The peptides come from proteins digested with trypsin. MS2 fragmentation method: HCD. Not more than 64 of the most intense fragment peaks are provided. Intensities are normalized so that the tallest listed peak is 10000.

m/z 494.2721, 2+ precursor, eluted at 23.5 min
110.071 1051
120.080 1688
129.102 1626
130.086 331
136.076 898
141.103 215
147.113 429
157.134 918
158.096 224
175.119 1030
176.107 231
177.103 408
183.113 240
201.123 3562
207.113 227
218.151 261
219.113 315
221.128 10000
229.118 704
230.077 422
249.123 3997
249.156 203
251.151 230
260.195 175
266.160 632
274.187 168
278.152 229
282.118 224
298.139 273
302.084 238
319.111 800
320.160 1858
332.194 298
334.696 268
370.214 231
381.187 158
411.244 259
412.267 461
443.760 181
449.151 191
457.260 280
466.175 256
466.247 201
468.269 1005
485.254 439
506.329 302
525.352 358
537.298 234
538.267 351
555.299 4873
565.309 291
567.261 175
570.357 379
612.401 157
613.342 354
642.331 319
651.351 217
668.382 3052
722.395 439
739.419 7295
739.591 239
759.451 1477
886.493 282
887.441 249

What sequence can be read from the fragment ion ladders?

The precursor is at m/z 494.2721, its charge is 2+, and its neutral mass is 986.530 Da.

The y series is read from the C-terminus and starts from water plus a proton (19.018):
y1 175.119: +156.101 = R
y2 274.187: +99.068 = V
y3 411.244: +137.057 = H
y4 468.269: +57.025 = G
y5 555.299: +87.030 = S
y6 668.382: +113.083 = L/I
y7 739.419: +71.037 = A
y8 886.493: +147.074 = F
Last y ion to MH+: 101.04 = T

b ladder, starting at 1.007 for a proton, read from the N-terminus:
b2 249.123: +248.116 = a gap that could be F + T
b3 320.160: +71.037 = A

So the match is TFAISGHVR, and its mass works out to 986.530 Da. The ladders do not distinguish L from I.

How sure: 99%
Fragment ions: y1+ = 175.119, y2+ = 274.187, y3+ = 411.244, y4+ = 468.269, y5+ = 555.299, y5++ = 278.152, y6+ = 668.382, y6++ = 334.696, y7+ = 739.419, y7++ = 370.214, y8+ = 886.493, b2+ = 249.123, b3+ = 320.160, y5-NH3+ = 538.267, y6-NH3+ = 651.351, y7-NH3+ = 722.395, a2+ = 221.128, int IS-H2O = 183.113, int IS = 201.123, int FA = 219.113, int SGH = 282.118, int FAI = 332.194, int SGHV = 381.187, imm(H) = 110.071, imm(F) = 120.080